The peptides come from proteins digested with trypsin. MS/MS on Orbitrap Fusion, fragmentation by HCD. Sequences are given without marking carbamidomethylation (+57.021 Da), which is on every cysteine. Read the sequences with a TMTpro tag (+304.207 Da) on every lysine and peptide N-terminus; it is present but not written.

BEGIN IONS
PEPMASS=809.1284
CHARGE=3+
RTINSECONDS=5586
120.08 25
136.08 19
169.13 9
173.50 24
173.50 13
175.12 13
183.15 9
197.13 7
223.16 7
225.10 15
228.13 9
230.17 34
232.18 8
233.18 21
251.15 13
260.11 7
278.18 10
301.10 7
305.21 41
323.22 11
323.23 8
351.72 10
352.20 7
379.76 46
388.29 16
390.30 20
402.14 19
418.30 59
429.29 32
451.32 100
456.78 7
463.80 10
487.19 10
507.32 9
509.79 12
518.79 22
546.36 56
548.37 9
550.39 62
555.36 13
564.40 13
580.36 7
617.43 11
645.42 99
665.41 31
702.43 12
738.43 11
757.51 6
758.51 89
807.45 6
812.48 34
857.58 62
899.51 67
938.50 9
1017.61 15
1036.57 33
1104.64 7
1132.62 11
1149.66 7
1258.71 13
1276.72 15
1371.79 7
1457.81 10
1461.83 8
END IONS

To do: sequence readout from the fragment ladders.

The neutral mass is 2424.363 Da for the 3+ precursor at m/z 809.1284.

Reading the y ions from the C-terminus, with water plus a proton (19.018) as the start:
y1 451.32: +432.30 = K(+304.21)
y2 550.39: +99.07 = V
y3 665.41: +115.02 = D
y4 812.48: +147.07 = F
y5 899.51: +87.03 = S
y6 1036.57: +137.06 = H
y7 1149.66: +113.09 = L/I
From the final y ion to the whole peptide (MH+): 1275.71 = unidentified residues

b fragments, read from the N-terminus, starting with one proton (1.007):
b1 418.30: +417.29 = L/I with the terminal +304.21
b2 546.36: +128.06 = Q
b3 645.42: +99.06 = V
b4 758.51: +113.09 = L/I
b5 857.58: +99.07 = V
b6 1017.61: +160.03 = C(+57.02)
b7 1104.64: +87.03 = S
b9 1276.72: +172.08 = a gap that could be A + T

So far the sequence reads LQVLVCS[gap 172.08]LHSFDVK, with masses in place of the unread parts. I and L are not distinguished.

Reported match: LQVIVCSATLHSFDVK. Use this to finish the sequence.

The gap of 172.08 is AT, calculated 172.085.
Whole peptide: calculated 2424.370 Da, measured 2424.363.

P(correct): 0.99
Assignments:
120.08	immonium F
223.16	internal-LH-CO
225.10	internal-HS
228.13	internal-QV
251.15	internal-LH
260.11	internal-VC
305.21	tag ion
352.20	internal-TLH
390.30	a1
418.30	b1
451.32	y1
487.19	internal-HSFD
509.79	y6-H2O++
518.79	y6++
546.36	b2
550.39	y2
617.43	a3
645.42	b3
665.41	y3
758.51	b4
807.45	b12++
812.48	y4
857.58	b5
899.51	y5
938.50	b14++
1017.61	b6
1036.57	y6
1104.64	b7
1132.62	y7-NH3
1149.66	y7
1258.71	b9-H2O
1276.72	b9
1371.79	b10-H2O